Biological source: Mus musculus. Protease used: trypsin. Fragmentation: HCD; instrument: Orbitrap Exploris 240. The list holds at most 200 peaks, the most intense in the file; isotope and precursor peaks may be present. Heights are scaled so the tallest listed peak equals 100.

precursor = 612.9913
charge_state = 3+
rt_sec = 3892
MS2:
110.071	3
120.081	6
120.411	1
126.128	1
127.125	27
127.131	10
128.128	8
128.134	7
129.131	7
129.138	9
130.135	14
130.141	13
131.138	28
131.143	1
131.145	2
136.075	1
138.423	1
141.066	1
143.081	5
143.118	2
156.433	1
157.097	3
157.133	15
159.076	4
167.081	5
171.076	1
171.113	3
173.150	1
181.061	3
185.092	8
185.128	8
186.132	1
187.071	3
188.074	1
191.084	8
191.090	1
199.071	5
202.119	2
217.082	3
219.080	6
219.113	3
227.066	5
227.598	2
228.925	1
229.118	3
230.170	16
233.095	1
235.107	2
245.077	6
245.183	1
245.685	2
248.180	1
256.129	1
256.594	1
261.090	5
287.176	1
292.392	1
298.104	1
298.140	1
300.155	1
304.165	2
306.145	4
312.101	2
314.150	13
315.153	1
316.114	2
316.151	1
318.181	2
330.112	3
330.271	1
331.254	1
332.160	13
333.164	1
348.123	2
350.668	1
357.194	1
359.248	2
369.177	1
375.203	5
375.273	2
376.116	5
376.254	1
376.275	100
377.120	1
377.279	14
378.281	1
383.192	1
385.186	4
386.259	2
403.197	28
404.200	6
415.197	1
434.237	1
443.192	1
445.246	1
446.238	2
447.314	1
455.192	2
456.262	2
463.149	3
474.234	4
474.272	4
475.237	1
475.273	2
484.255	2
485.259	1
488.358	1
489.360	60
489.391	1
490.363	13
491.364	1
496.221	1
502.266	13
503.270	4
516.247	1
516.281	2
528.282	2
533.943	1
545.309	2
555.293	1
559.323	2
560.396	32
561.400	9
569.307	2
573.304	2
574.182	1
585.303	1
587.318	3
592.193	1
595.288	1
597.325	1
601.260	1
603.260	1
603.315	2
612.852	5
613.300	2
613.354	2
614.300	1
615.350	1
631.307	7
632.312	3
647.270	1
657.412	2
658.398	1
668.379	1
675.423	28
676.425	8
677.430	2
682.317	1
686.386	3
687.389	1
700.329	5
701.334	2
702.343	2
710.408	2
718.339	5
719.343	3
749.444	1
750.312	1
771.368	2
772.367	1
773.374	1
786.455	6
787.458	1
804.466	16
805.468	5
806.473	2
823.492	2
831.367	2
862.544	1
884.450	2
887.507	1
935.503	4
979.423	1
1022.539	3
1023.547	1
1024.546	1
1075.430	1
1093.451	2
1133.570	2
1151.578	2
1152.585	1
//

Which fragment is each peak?
376.275  y1
489.360  y2
560.396  y3
675.423  y4
403.197  internal APSF
131.138  reporter ion
127.125  reporter ion
804.466  y5
230.170  whole tag
157.133  a2
130.135  reporter ion
377.279  y1 M+1
490.363  y2 M+1
502.266  internal PSFAV
314.150  internal PSF-H2O
332.160  internal PSF
130.141  reporter ion
127.131  reporter ion
129.138  reporter ion
561.400  y3 M+1
185.092  internal PS
185.128  b2
128.128  reporter ion
676.425  y4 M+1
191.084  internal SM-CO
631.307  internal PSFAVE
129.131  reporter ion
128.134  reporter ion
404.200  internal APSF M+1
245.077  internal ED
786.455  y5-H2O
219.080  internal SM
120.081  imm(F)
805.468  y5 M+1
199.071  internal ES-H2O
261.090  internal ME
167.081  internal PS-H2O
227.066  internal ED-H2O
376.116  internal MED
503.270  internal PSFAV M+1
159.076  internal DA-CO
935.503  y6
306.145  internal SFA
187.071  internal DA
229.118  internal VE
1022.539  y7
330.112  internal ESM-H2O
686.386  b7
587.318  b6
632.312  internal PSFAVE M+1
217.082  internal ES
171.113  internal AV
463.149  internal SMED
219.113  internal FA
157.097  internal PS-CO
348.123  internal ESM
559.323  a6
318.181  internal FAV
1151.578  y8
131.145  reporter ion
569.307  b6-H2O
316.114  internal EDA
657.412  y4-H2O
143.118  internal AV-CO
884.450  b9-H2O
677.430  y4 M+2
359.248  y1-NH3
806.473  y5 M+2
1133.570  y8-H2O
235.107  internal SF
516.281  b5
1023.547  y7 M+1
126.128  reporter ion
298.140  internal VES-H2O
233.095  internal ME-CO
298.104  internal EDA-H2O
787.458  y5-H2O M+1
668.379  b7-H2O
333.164  internal PSF M+1
378.281  y1 M+2
1024.546  y7 M+2
316.151  internal VES
245.183  y2(2+)
491.364  y2 M+2
300.155  internal AVE
687.389  b7 M+1
256.129  internal APS
315.153  internal PSF-H2O M+1
658.398  y4-NH3
131.143  reporter ion
186.132  b2 M+1
1152.585  y8 M+1
188.074  internal DA M+1
377.120  internal MED M+1

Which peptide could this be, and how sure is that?
IAPSFAVESMEDALK(tmt) (prob. 99%)